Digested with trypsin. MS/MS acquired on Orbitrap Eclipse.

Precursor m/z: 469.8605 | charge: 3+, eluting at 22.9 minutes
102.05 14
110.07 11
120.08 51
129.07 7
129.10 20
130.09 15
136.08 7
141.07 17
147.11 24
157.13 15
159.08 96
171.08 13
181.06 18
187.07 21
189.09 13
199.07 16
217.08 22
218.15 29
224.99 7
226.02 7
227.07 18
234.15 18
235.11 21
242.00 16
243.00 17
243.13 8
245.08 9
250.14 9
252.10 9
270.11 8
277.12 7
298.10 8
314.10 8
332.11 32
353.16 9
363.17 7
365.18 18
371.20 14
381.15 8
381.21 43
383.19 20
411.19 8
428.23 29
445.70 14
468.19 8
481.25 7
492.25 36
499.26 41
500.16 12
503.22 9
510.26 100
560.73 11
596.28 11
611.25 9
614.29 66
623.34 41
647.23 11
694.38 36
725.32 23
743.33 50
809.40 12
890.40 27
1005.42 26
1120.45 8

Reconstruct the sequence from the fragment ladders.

Precursor m/z = 469.8605, charge = 3+, neutral mass = 1406.560 Da.

y series, C-terminal end first, starting from the mass of water plus a proton (19.018):
y1 147.11: +128.09 = K
y2 234.15: +87.04 = S
y3 371.20: +137.05 = H
y4 428.23: +57.03 = G
y5 499.26: +71.03 = A
y6 614.29: +115.03 = D
y7 743.33: +129.04 = E
y8 890.40: +147.07 = F
y9 1005.42: +115.02 = D
y10 1120.45: +115.03 = D
MH+ minus the last y ion: 287.12 = a gap that fits T + W (order open)

These singly charged ions give only part of the sequence: [gap 287.12]DDFEDAGHSK.

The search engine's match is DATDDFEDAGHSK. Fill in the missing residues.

287.12 Da is DAT, whose residues add up to 287.112.
Whole peptide: calculated 1406.559 Da, measured 1406.560.

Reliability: 99%
Annotated peaks: 102.05 (imm. E), 110.07 (imm. H), 120.08 (imm. F), 129.07 (AG internal), 129.10 (y1-H2O), 130.09 (y1-NH3), 147.11 (y1), 159.08 (a2), 187.07 (b2), 189.09 (TD-CO internal), 199.07 (TD-H2O internal), 217.08 (TD internal), 234.15 (y2), 250.14 (y5(2+)), 270.11 (b3-H2O), 277.12 (FE internal), 314.10 (TDD-H2O internal), 332.11 (TDD internal), 353.16 (AGHS internal), 363.17 (y7-H2O(2+)), 371.20 (y3), 381.15 (DAGH internal), 428.23 (y4), 445.70 (y8(2+)), 481.25 (y5-H2O), 499.26 (y5), 500.16 (b5-H2O), 503.22 (y9(2+)), 560.73 (y10(2+)), 596.28 (y6-H2O), 611.25 (y11(2+)), 614.29 (y6), 647.23 (b6-H2O), 725.32 (y7-H2O), 743.33 (y7), 890.40 (y8), 1005.42 (y9), 1120.45 (y10)
Probable co-eluting peptide: EDAIEYAK [z=2] - 218.15 (y2), 245.08 (b2), 381.21 (y3), 510.26 (y4), 623.34 (y5), 694.38 (y6), 809.40 (y7)